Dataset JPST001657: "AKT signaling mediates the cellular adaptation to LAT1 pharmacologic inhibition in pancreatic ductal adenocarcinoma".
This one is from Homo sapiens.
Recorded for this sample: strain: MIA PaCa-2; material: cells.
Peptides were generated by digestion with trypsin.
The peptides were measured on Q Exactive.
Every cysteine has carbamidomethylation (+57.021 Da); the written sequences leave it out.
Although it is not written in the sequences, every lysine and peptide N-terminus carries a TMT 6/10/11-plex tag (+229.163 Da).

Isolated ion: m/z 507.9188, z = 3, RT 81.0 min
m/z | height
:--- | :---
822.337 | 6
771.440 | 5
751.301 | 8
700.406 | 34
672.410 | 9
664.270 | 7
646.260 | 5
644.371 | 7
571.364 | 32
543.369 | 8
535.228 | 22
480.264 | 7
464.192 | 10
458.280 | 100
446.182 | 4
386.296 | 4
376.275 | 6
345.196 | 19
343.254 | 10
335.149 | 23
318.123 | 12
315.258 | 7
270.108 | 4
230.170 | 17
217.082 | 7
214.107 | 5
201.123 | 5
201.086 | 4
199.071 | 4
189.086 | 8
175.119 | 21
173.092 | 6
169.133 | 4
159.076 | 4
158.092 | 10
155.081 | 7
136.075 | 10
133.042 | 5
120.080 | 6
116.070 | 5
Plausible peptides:
* LDIEASEAECR (confidence 99%)
Bonds covered: 10 of 10
Species: Homo sapiens
Residues whose order the peaks leave open: none
Peak assignments:
175.119	y1
335.149	y2
464.192	y3
535.228	y4
664.270	y5
751.301	y6
822.337	y7
343.254	b1
458.280	b2
571.364	b3
700.406	b4
771.440	b5
158.092	y1-NH3
318.123	y2-NH3
446.182	y3-H2O
646.260	y5-H2O
315.258	a1
543.369	a3
672.410	a4
159.076	internal-AS
173.092	internal-EA-CO
189.086	internal-SE-CO
199.071	internal-SE-H2O
201.086	internal-EA
217.082	internal-SE
133.042	imm(C(cam))
230.170	tag ion